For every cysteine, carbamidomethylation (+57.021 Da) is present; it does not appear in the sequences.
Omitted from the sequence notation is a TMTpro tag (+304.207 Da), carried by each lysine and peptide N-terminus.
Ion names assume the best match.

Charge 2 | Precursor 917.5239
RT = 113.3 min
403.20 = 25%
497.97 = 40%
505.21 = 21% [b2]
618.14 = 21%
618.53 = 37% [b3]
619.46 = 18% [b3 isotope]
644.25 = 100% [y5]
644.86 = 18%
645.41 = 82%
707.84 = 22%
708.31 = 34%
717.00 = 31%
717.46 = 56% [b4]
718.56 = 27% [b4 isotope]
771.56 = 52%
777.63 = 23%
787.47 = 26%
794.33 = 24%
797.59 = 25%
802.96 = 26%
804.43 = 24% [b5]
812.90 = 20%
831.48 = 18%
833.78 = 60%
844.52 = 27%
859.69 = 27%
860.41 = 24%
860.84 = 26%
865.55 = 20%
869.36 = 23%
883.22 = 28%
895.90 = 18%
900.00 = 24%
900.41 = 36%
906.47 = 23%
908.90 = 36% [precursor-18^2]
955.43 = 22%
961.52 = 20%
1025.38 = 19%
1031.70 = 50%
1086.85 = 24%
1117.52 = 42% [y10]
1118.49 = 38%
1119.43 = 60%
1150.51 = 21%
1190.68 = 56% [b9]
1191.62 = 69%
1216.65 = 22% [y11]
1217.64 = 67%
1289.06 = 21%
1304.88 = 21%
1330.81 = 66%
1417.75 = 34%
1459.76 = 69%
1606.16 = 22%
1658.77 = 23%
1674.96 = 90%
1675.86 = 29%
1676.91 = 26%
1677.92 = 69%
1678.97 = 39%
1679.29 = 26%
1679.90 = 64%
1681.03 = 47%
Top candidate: AELVSSLADLLWGR
Confidence: 90%
Modified residues: only the fixed ones
Calculated mass: 1833.0321 Da
Share of listed intensity explained: 19%
Bond coverage: 5 of 13
Protein: Transcriptional regulator, TetR family (KY5_0344, A0A291Q195)
Location: 188-201
Protein's organism: Streptomyces formicae
Measured neutral mass: 1833.033 Da
Residues whose order the peaks leave open: A1-E2, S6-D9, L10-R14

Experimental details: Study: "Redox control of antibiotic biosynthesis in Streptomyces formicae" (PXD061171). In terms of species, the sample is from Streptomyces formicae. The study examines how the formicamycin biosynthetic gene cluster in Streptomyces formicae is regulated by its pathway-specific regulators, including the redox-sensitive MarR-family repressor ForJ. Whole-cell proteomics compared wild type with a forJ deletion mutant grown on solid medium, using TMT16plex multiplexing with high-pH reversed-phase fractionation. Conditions of this sample: material: whole-cell biomass; medium: SFM agar; time: 5 days growth. Peptides were generated by digestion with trypsin. MS2 spectra: CID, acquired on Orbitrap Eclipse. Fragment masses are of low resolution, good to about 0.5 m/z.